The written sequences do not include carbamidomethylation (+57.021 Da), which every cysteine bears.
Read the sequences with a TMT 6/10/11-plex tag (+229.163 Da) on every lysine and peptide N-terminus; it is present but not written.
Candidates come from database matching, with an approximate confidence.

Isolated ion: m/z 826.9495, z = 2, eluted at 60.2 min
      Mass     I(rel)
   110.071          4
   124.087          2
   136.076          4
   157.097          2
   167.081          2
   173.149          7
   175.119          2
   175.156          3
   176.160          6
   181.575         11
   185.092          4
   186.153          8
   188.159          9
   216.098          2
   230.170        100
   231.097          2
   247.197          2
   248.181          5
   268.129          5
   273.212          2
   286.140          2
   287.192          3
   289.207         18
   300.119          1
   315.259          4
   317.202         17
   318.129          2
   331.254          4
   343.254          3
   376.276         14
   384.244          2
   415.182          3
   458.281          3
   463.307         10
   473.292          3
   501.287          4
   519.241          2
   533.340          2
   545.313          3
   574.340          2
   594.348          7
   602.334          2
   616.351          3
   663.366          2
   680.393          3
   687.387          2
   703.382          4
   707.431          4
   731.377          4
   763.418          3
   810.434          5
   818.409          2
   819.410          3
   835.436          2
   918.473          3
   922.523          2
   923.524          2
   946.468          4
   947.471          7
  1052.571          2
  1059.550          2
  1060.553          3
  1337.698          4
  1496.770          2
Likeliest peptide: SPSTESQLMSK (prob. 0.99)
PTMs: only the fixed ones
Formula: C64[13C]8H123N15[15N]2O24S
Calculated mass: 1651.8857 Da
Mass error: -0.7 ppm
Explained intensity: 60%
Order not shown by the fragments: P2-S3
Peak assignments:
y(1): 376.276
y(2): 463.307
y(3): 594.348
y(4): 707.431
y(6): 922.523
b(1): 317.202
b(3): 501.287
b(4): 602.334
b(5): 731.377
b(6): 818.409
b(7): 946.468
b(8): 1059.550
a(1): 289.207
a(3): 473.292
a(4): 574.340
a(5): 703.382
a(7): 918.473
int PST-18: 268.129
int PST: 286.140
int STE-18: 300.119
int STE: 318.129
int PSTE: 415.182
cleaved tag: 230.170

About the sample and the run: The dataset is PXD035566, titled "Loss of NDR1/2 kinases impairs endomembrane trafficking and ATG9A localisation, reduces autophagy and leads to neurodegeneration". This one is from Mus musculus. Hippocampus lysis, trypsin digestion, TMT 10-plex labelling, pooling, C18 cleanup, sequential TiO2/Fe-NTA phosphoenrichment (flow-through for total proteome), high-pH reversed-phase fractionation; DDA on Orbitrap Eclipse with HCD MS2 or SPS MS3. Recorded for this sample: strain: C57BL/6J background; material: hippocampus; time: postnatal day 20; extract: total proteome (phospho-enrichment flow-through), high-pH reversed-phase fraction; tmt mix: 5 control and 5 Ndr1/2 double knockout hippocampi; fraction: high-pH fraction 4. Cleaved with trypsin. The measurements used Orbitrap Eclipse as the mass spectrometer and HCD for fragmentation.